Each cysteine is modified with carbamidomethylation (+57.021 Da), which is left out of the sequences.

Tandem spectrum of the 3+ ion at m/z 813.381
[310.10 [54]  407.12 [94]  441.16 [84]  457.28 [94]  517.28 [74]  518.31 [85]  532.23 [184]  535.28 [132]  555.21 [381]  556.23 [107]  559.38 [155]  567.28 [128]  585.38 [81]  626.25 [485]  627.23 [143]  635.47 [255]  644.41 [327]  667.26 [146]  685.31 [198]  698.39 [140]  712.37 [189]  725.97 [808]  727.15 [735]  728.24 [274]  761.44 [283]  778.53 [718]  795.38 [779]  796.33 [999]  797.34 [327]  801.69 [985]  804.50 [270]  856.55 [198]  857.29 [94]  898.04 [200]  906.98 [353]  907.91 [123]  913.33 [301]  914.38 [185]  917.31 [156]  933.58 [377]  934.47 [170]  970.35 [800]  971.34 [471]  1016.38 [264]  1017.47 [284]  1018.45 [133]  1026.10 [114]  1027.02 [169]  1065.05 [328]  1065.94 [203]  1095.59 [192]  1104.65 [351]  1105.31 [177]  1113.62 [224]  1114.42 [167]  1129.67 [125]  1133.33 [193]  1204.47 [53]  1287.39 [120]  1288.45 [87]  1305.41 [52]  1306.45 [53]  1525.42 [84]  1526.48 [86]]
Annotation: 310.10 is y2 +ER(+6.02), 441.16 is y3 +M, 555.21 is y4 +N, 626.25 is y5 +A, 913.33 is y7 +WT, 457.28 is y7^2+, 970.35 is y8 +G, 1133.33 is y9 +Y, 567.28 is y9^2+, 761.44 is y13^2+, 1113.62 is y19^2+, 917.31 is b8, 1016.38 is b9 +V, 559.38 is b10^2+ +T, 1204.47 is b11 +S, 1305.41 is b12 +T, 856.55 is b15^2+ +YGW, 906.98 is b16^2+ +T, 1065.05 is b19^2+ +ANM, 1129.67 is b20^2+ +E, 1017.47 is y17-H2O^2+, 725.97 is b13-H2O^2+, 933.58 is b17-H2O^2+, 644.41 is b12-H2O^2+ or b6, 898.04 is y15^2+ or b16-H2O^2+, 556.23 is y4 M+1, 627.23 is y5 M+1, 914.38 is y7 M+1, 971.34 is y8 M+1, 1306.45 is b12 M+1
Match: LVSSPCCIVTSTYGWTANMER(+6.02) (99%)
Theoretical neutral mass: 2437.1172 Da
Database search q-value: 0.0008
Organism: Homo sapiens
Observed mass: 2437.121 Da
Residues the ladder does not order: L1-V2, S3-I8

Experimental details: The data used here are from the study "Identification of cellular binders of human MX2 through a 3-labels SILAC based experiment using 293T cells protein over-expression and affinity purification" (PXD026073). Sampled organism(s): Homo sapiens. The study searches for cellular proteins that bind the interferon-induced antiviral protein MX2 in human 293T cells. Tagged MX2, MX1, the MX2 R11-13A mutant, GFP or GFP fused to the MX2 amino-terminal domain, or empty vector were over-expressed in cells labelled by 3-plex SILAC, affinity purified, pooled and compared by binding protein ratios. Recorded for this sample: strain: 293T; material: cell lysate; extract: streptavidin affinity purification. enzyme=trypsin. MS used: LTQ Orbitrap Velos. Low-resolution MS/MS; allow 0.5 m/z on fragment masses.